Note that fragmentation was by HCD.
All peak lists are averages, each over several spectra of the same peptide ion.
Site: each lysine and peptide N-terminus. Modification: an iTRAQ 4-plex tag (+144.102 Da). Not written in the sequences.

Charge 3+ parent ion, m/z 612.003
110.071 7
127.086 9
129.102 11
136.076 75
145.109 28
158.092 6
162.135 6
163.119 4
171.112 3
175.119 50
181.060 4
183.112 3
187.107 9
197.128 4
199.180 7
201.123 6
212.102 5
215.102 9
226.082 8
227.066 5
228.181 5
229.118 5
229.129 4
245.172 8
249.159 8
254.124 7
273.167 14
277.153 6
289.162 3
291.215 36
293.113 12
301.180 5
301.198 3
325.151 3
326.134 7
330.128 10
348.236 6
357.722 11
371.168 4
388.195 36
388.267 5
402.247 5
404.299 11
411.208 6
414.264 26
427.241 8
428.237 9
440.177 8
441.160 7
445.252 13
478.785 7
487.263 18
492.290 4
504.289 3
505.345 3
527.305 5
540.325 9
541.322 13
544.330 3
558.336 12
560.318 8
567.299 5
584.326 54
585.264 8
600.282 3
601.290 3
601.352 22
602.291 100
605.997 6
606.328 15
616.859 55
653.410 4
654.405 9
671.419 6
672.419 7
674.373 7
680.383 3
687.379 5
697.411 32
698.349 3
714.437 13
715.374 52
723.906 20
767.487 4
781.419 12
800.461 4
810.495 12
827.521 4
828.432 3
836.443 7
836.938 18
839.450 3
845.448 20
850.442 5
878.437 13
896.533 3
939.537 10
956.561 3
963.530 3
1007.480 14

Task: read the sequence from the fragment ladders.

Precursor (3+) at m/z 612.003: neutral mass 1832.987 Da.

For the y series, read from the C-terminus and start from water plus a proton (19.018):
y1 175.119: +156.101 = R
y 544.330: +369.211 = a gap, not read here
y 601.352: +57.022 = G
y 714.437: +113.085 = L/I
y 827.521: +113.084 = L/I
y 956.561: +129.040 = E
From the final y ion to the full peptide (MH+): 877.43 = a gap, not read here

Beginning at a proton (1.007), read the b ions from the N-terminus:
b1 273.167: +272.160 = Q with the terminal +144.10
b2 388.195: +115.028 = D
b3 487.263: +99.068 = V
b4 602.291: +115.028 = D
b5 715.374: +113.083 = L/I
b6 878.437: +163.063 = Y
b7 1007.480: +129.043 = E

Sequence with mass gaps: QDVDLYELLG[369.211 Da]R. Read L as L or I.

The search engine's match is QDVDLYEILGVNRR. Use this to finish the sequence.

VNR weighs 369.212, for the gap of 369.211.
Its calculated mass is 1832.987 Da, and the precursor gives 1832.987.

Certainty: very strong
Marked peaks: 602.291 is b4, 136.076 is imm. Y, 616.859 is y10++, 584.326 is y5-NH3, 715.374 is b5, 175.119 is y1, 388.195 is b2, 697.411 is y6-NH3, 145.109 is tag ion, 414.264 is y7++, 601.352 is y5, 723.906 is y12++, 487.263 is b3, 606.328 is precursor-NH3+++, 273.167 is b1, 1007.480 is b7, 878.437 is b6, 714.437 is y6, 293.113 is int YE, 810.495 is y7-NH3, 781.419 is y13++, 357.722 is y6++, 330.128 is int DVD, 939.537 is y8-NH3, 428.237 is y3-NH3, 187.107 is int DV-CO, 215.102 is int DV, 427.241 is int GVNR, 560.318 is y9++, 245.172 is a1, 585.264 is b4-NH3, 249.159 is int LY-CO, 674.373 is y11++, 478.785 is y8++, 158.092 is y1-NH3, 201.123 is int DL-CO, 605.997 is precursor-H2O+++, 277.153 is int LY, 527.305 is y4-NH3, 301.180 is y5++, 687.379 is a5, 850.442 is a6, 229.118 is int DL, 827.521 is y7, 371.168 is b2-NH3, 698.349 is b5-NH3, 544.330 is y4, 956.561 is y8, 171.112 is int LG